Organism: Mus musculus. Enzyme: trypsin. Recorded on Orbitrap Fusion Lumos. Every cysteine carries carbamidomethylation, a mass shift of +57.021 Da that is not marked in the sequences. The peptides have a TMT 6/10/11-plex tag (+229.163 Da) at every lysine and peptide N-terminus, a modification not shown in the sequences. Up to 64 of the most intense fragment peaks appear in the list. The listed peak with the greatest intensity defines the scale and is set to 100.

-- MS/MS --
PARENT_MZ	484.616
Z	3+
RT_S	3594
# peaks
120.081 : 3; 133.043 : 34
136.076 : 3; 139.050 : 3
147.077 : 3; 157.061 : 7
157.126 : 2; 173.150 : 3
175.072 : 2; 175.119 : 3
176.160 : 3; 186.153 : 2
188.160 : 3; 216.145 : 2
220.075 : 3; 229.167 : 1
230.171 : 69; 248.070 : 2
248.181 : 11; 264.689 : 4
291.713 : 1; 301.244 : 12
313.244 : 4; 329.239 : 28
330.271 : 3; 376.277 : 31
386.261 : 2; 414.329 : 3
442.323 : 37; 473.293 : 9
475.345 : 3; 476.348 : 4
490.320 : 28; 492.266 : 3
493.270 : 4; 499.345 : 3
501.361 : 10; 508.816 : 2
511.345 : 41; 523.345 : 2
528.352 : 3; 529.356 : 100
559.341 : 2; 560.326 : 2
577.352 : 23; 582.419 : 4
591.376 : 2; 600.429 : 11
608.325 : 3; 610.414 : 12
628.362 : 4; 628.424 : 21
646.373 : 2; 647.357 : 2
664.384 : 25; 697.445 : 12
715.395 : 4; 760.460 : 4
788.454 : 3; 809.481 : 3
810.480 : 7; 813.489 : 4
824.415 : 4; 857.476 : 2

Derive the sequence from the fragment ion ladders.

At charge 3+, a precursor m/z of 484.616 gives a neutral mass of 1450.826 Da.

y-ion series, C-terminus onward, starting at 19.018 (water plus a proton):
y1 376.277: +357.259 = K(+229.16)
y2 490.320: +114.043 = N
y3 577.352: +87.032 = S
y4 664.384: +87.032 = S
y5 824.415: +160.031 = C(+57.02)
Whole peptide (MH+) minus the last y ion: 627.42 = a gap that this step does not resolve

b ladder (N-terminus first), start = proton (1.007):
b1 329.239: +328.232 = V with the terminal +229.16
b2 442.323: +113.084 = L/I
b3 529.356: +87.033 = S
b4 628.424: +99.068 = V
b5 788.454: +160.030 = C(+57.02)

VLSVCSSNK, calculated mass 1450.822 Da, is the peptide that was matched. The mass differences alone cannot distinguish L from I.

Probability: 0.99
Fragment annotation: y1 376.277, y2 490.320, y3 577.352, y4 664.384, y5 824.415, b1 329.239, b2 442.323, b3 529.356, b4 628.424, b5 788.454, y2-NH3 473.293, y3-H2O 559.341, y3-NH3 560.326, y4-H2O 646.373, y4-NH3 647.357, b3-H2O 511.345, b4-H2O 610.414, b6-H2O 857.476, a1 301.244, a2 414.329, a3 501.361, a4 600.429, a5 760.460, SS-CO internal 147.077, SS-H2O internal 157.061, SS internal 175.072, CS-CO internal 220.075, CS internal 248.070, C(cam) immonium 133.043, tag ion 230.171